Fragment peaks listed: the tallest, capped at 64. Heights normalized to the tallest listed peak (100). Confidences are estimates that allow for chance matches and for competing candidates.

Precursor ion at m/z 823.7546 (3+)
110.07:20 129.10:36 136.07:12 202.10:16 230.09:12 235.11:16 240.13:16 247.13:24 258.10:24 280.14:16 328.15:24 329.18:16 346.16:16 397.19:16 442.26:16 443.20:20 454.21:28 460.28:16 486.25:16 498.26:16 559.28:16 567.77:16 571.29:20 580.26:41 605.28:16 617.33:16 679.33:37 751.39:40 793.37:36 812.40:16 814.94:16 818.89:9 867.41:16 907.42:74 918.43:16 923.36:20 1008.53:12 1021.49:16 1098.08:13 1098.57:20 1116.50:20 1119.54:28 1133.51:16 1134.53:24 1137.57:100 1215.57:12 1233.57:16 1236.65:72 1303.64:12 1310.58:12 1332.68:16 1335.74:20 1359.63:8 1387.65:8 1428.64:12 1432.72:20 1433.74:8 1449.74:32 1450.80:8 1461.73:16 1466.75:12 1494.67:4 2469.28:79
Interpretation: HHAAYVNNLNVVEEKYQEALK
Reliability: 0.99
Runners-up: -
PTMs: none | Formula: C110H169N31O34 | Monoisotopic mass: 2468.2448 Da | Precursor error: -1.2 ppm | Bond coverage: 13 of 20 | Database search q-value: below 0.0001 | Neutral mass: 2468.242 Da
Explained peaks:
110.07 20 immonium H
129.10 36 y1-H2O
136.07 12 immonium Y
202.10 16 ?
230.09 12 ?
235.11 16 int AY
240.13 16 ?
247.13 24 a2
258.10 24 ?
280.14 16 int HAA
328.15 24 b3-H2O
329.18 16 ?
346.16 16 b3
397.19 16 b7^2
442.26 16 y4-H2O
443.20 20 int HAAY
454.21 28 b8^2
460.28 16 y4
486.25 16 ?
498.26 16 ?
559.28 16 ?
567.77 16 b10^2
571.29 20 ?
580.26 41 b5
605.28 16 ?
617.33 16 ?
679.33 37 b6
751.39 40 y6
793.37 36 b7
812.40 16 ?
814.94 16 ?
818.89 9 ?
867.41 16 ?
907.42 74 b8
918.43 16 ?
923.36 20 ?
1008.53 12 y8
1021.49 16 ?
1098.08 13 y19^2
1098.57 20 ?
1116.50 20 ?
1119.54 28 ?
1133.51 16 ?
1134.53 24 b10
1137.57 100 y9
1215.57 12 ?
1233.57 16 ?
1236.65 72 y10
1303.64 12 ?
1310.58 12 ?
1332.68 16 b12
1335.74 20 ?
1359.63 8 ?
1387.65 8 ?
1428.64 12 ?
1432.72 20 y12-NH3
1433.74 8 ?
1449.74 32 y12
1450.80 8 ?
1461.73 16 b13
1466.75 12 ?
1494.67 4 ?
2469.28 79 ?

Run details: The sample was taken from Sus scrofa domesticus. Sperm pellets extracted in urea/thiourea/CHAPS buffer, cleaned by 1D SDS-PAGE, in-gel trypsin digestion; nanoLC C18 180 min gradient on TripleTOF 5600, data-dependent acquisition for the spectral library and SWATH for quantification. The proteins had been digested by trypsin. Spectra from TripleTOF 5600.